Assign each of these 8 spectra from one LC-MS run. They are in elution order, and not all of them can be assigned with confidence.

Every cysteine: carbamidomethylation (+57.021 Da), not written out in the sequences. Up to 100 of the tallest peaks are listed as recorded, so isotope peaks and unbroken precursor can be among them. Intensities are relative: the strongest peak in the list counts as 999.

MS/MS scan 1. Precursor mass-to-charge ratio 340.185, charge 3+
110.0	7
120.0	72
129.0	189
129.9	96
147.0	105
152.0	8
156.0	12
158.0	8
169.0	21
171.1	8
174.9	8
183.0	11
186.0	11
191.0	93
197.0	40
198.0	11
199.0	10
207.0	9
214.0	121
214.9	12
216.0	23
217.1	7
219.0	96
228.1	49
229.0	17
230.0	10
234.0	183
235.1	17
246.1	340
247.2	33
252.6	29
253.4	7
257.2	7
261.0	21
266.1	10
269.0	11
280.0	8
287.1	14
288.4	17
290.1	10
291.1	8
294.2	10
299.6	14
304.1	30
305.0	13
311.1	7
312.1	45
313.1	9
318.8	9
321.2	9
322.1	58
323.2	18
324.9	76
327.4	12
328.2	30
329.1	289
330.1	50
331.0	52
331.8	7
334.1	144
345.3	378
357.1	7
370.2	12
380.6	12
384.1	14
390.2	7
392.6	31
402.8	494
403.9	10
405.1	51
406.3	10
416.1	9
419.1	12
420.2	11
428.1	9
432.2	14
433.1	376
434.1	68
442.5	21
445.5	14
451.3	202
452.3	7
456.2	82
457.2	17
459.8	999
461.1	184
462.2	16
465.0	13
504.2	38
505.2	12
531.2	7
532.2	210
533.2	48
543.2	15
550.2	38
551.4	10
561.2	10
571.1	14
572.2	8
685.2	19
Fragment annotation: 459.8 y8++; 402.8 y7++; 345.3 y6++; 329.1 b3; 129.0 y1-H2O; 234.0 y2; 334.1 parent-H2O+++; 214.0 b2; 147.0 y1; 312.1 b3-NH3; 197.0 b2-NH3; 392.6 b7++; 328.2 b6++; 216.0 y2-H2O
Top hit: VNDLRGESK picked at isotope +1
Confidence: 99%
Next best: none

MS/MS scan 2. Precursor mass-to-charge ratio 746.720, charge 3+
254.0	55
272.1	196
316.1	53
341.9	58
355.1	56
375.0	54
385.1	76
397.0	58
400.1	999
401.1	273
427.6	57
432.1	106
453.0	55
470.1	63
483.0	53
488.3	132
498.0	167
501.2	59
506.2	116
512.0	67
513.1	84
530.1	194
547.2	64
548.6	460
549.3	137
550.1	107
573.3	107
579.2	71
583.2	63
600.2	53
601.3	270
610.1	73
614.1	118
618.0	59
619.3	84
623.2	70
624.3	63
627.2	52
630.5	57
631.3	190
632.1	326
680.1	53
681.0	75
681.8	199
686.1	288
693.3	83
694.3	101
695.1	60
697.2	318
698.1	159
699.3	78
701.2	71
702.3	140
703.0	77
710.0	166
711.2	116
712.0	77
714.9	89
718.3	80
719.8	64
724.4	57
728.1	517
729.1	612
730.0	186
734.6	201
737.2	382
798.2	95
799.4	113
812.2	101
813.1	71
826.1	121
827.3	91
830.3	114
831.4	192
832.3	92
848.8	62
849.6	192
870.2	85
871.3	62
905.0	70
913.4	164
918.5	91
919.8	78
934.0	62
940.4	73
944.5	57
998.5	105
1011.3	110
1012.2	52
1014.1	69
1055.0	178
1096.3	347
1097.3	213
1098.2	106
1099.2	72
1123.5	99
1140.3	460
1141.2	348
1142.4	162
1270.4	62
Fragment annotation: 400.1 y3; 1140.3 b10; 737.2 b6-H2O; 1141.2 b10 13C; 401.1 y3 13C; 1055.0 y18++; 549.3 y9++; 826.1 b7; 614.1 y5; 506.2 b9++; 1011.3 b9; 998.5 y17++; 812.2 b14++; 870.2 y15++; 619.3 b11++; 940.4 b8; 934.0 y16++; 1012.2 b9 13C; 627.2 b5
Top hit: KLEQQQANAEPEEQVDPRK picked at isotope +1
Confidence: 70%
Next best: KLEQQQANAEPEQ[+0.9840]QVDPRK picked at isotope +1 [5%]; KLEQQQANAEPEQQ[+0.9840]VDPRK picked at isotope +1 [5%]

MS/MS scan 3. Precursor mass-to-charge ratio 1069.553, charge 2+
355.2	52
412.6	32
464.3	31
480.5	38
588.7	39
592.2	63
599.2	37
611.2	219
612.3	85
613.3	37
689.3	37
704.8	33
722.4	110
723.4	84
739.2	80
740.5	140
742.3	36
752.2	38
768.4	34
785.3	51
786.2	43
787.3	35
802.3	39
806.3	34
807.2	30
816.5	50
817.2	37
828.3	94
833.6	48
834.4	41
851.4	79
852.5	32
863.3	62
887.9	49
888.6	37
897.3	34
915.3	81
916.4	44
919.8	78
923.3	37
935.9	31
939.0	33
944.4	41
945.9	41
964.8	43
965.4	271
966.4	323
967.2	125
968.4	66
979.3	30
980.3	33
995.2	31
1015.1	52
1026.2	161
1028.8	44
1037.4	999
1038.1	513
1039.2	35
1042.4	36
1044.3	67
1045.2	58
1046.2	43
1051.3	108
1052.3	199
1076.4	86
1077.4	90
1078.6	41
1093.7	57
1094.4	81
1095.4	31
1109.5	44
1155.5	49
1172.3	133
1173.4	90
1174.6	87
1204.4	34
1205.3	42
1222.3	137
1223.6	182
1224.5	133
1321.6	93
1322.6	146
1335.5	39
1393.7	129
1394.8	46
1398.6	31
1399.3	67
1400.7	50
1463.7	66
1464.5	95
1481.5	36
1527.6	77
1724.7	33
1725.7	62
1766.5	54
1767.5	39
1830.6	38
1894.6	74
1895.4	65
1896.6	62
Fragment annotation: 965.4 y9; 611.2 y6; 1223.6 y11; 1026.2 b11-H2O; 1322.6 y12; 1224.5 y11 13C; 1393.7 y13; 722.4 y7-NH3; 1464.5 y14; 1077.4 y10-NH3; 1076.4 y10-H2O; 612.3 y6 13C; 1094.4 y10; 915.3 b10; 739.2 y7; 851.4 y8-NH3; 919.8 y18++; 1527.6 b15; 1044.3 b11; 863.3 y17++; 1725.7 y17; 1394.8 y13 13C; 916.4 b10 13C; 897.3 b10-H2O; 806.3 y15++; 852.5 y8-NH3 13C; 1095.4 y10 13C
Top hit: GEILGGM[+15.9949]AAVEQ[+0.9840]PEKPAAQPK
Confidence: 60%
Next best: GEILGGM[+15.9949]AAVEQPEKPAAQ[+0.9840]PK [20%]

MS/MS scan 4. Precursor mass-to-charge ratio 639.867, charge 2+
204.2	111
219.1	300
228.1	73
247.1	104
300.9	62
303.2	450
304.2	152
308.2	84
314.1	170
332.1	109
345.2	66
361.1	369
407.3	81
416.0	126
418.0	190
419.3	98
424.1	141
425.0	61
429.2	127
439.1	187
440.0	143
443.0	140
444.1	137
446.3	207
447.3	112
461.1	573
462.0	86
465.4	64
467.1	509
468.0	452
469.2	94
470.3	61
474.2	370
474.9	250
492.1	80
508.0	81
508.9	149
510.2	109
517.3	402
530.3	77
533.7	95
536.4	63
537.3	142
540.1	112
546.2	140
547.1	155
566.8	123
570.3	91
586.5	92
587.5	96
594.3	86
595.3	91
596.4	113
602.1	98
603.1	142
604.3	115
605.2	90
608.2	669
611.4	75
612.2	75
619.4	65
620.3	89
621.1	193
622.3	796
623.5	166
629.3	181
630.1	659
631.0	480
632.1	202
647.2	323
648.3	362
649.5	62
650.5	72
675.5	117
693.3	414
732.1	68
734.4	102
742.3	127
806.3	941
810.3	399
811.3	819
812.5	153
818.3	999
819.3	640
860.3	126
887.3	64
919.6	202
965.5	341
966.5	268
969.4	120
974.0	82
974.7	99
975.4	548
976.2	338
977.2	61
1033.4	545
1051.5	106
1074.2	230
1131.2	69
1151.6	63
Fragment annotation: 818.3 y8; 819.3 y8 13C; 461.1 b4; 361.1 y7++; 965.5 y9; 966.5 y9 13C; 629.3 b6; 314.1 b3; 537.3 y5; 424.1 y4; 443.0 b4-H2O; 742.3 b7; 540.1 b5-H2O; 204.2 y2; 462.0 b4 13C; 530.3 a5; 612.2 b6-NH3; 611.4 b6-H2O; 650.5 y6
Top hit: ANKFPAIIYGGK
Confidence: 99%
Next best: none

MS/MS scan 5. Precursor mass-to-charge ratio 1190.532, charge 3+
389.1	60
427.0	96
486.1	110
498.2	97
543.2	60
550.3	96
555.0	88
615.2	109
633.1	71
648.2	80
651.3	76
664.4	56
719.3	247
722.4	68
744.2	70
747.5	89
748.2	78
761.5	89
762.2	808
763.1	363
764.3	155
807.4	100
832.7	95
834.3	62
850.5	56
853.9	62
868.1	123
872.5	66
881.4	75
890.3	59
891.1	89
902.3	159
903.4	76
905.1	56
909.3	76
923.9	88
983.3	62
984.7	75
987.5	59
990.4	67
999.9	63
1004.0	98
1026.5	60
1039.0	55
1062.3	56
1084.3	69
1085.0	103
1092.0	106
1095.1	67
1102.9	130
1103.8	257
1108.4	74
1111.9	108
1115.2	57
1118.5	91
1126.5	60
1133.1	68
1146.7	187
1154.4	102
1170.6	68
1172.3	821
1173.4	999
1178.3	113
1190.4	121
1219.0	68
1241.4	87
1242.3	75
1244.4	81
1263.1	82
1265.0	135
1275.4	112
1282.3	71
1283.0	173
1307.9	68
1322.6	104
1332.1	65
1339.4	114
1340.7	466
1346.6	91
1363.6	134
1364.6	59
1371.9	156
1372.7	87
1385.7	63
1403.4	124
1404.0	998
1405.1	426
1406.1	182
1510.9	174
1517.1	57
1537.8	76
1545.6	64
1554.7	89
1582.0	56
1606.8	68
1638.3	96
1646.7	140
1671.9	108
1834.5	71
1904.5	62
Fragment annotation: 1404.0 b24++; 762.2 y7; 763.1 y7 13C; 1103.8 b19++; 1283.0 b22++; 902.3 b8; 1646.7 b29++; 1363.6 y12; 868.1 b15++; 1671.9 y29++; 1154.4 b20++; 498.2 b4; 550.3 y5; 747.5 b13++; 555.0 b5; 1241.4 b11; 1244.4 y11-H2O; 903.4 b8 13C; 1242.3 b11 13C; 1834.5 y16; 744.2 y7-H2O; 1606.8 b14; 1364.6 y12 13C; 890.3 y8; 1115.2 y10-H2O; 1039.0 b18++
Top hit: LIRDGEAM[+15.9949]PIEN[+0.9840]HLQLNDETEENQPDSGEEE picked at isotope +1
Confidence: 85%
Next best: none

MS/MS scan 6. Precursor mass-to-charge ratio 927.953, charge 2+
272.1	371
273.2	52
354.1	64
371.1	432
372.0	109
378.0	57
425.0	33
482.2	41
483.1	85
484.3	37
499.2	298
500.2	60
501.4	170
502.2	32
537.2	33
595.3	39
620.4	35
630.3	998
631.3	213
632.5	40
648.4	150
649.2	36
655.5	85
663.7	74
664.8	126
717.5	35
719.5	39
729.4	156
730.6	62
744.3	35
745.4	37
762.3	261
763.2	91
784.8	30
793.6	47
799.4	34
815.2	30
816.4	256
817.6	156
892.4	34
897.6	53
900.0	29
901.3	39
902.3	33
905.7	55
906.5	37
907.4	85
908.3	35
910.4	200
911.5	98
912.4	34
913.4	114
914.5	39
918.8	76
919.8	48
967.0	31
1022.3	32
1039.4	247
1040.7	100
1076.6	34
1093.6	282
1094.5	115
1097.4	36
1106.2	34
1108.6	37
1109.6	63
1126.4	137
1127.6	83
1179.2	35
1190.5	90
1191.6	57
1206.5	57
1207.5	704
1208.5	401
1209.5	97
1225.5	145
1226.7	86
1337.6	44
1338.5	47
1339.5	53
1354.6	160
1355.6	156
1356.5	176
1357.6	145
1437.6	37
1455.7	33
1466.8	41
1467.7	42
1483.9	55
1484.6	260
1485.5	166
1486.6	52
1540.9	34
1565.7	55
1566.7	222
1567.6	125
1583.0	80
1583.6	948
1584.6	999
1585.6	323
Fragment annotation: 630.3 y5; 1583.6 b13; 1207.5 y10; 371.1 y3; 1208.5 y10 13C; 272.1 y2; 499.2 y4; 1093.6 y9; 762.3 b6; 1484.6 b12; 816.4 y7; 1039.4 b8; 1566.7 y13-H2O or b13-NH3; 631.3 y5 13C; 1356.5 b11; 501.4 b4; 1485.5 b12 13C; 1354.6 y11; 1355.6 y11 13C; 817.6 y7 13C; 729.4 y6; 648.4 b5; 1357.6 b11 13C; 1225.5 b10; 1126.4 b9; 1094.5 y9 13C; 913.4 y8-NH3; 372.0 y3 13C; 763.2 b6 13C; 1190.5 y10-NH3; 907.4 b7-H2O; 483.1 b4-H2O; 1127.6 b9 13C; 730.6 y6 13C; 500.2 y4 13C; 1191.6 y10-NH3 13C; 1565.7 b13-H2O; 1339.5 b11-NH3; 1338.5 b11-H2O; 1337.6 y11-NH3; 482.2 y4-NH3; 914.5 y8-NH3 13C; 745.4 b6-NH3; 484.3 b4-H2O 13C; 649.2 b5 13C; 744.3 b6-H2O; 799.4 y7-NH3; 502.2 b4 13C
Top hit: [+26.0157]-LMTEFNYNSVMQVPR
Confidence: 80%
Next best: none

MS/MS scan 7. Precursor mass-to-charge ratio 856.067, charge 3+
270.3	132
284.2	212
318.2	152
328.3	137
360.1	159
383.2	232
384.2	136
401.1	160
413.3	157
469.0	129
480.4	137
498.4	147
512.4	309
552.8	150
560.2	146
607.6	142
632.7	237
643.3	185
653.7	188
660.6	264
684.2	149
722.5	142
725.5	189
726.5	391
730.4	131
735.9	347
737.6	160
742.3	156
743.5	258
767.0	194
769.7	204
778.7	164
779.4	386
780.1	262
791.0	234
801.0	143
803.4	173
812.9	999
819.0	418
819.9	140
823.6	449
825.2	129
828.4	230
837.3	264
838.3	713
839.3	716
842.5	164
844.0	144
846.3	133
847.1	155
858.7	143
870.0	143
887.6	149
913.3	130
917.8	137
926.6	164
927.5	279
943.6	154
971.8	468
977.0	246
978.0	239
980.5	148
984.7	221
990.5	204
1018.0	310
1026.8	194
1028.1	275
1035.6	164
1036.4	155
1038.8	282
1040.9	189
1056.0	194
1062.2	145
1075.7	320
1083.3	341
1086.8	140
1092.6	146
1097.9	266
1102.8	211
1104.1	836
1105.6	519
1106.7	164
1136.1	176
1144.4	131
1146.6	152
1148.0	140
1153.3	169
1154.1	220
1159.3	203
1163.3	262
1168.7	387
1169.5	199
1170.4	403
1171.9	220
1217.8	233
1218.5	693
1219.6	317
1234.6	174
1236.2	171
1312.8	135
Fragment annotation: 838.3 y7; 726.5 y13++; 1075.7 y20++; 1026.8 y19++; 926.6 y17++; 360.1 y3
Top hit: NYHVAESTPDSKPAMVAEDYANR picked at isotope +1
Confidence: 95%
Next best: none

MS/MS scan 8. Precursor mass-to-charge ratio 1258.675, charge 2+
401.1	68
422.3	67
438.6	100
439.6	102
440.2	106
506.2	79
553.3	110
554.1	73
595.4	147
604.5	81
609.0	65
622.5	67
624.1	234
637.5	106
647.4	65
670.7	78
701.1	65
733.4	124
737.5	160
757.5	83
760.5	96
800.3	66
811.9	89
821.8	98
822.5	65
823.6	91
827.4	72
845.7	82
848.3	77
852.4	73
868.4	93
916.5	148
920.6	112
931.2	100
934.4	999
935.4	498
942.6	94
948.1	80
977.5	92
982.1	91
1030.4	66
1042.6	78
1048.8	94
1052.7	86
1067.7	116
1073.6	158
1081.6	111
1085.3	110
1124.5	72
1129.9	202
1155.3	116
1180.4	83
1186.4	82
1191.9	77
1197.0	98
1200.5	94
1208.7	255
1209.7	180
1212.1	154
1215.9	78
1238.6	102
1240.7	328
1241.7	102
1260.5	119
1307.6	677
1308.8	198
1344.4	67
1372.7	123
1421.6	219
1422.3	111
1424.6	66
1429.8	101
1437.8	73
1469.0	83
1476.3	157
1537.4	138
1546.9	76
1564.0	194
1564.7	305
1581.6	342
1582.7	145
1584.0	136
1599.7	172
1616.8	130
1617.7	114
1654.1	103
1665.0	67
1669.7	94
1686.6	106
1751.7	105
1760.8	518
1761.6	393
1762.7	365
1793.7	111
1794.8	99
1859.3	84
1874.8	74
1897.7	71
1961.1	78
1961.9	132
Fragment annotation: 934.4 y8; 1307.6 y11; 1760.8 y15; 935.4 y8 13C; 1761.6 y15 13C; 1581.6 b15; 1564.7 b15-NH3; 1208.7 b12; 624.1 b7-H2O; 1421.6 y12; 1209.7 b12 13C; 1582.7 b15 13C; 1793.7 b17; 1794.8 b17 13C; 852.4 b9; 1030.4 y9-NH3
Top hit: AADIALSLPELNPYIPDDFSLIK picked at isotope +1
Confidence: 85%
Next best: none

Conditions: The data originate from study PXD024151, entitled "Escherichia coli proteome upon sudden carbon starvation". Sample species: Escherichia coli. Sample details: material: cells. Protein cleavage by trypsin. The mass spectrometer used was LTQ Orbitrap Elite, with CID as the fragmentation method. Expect fragment mass errors of up to 0.5 m/z.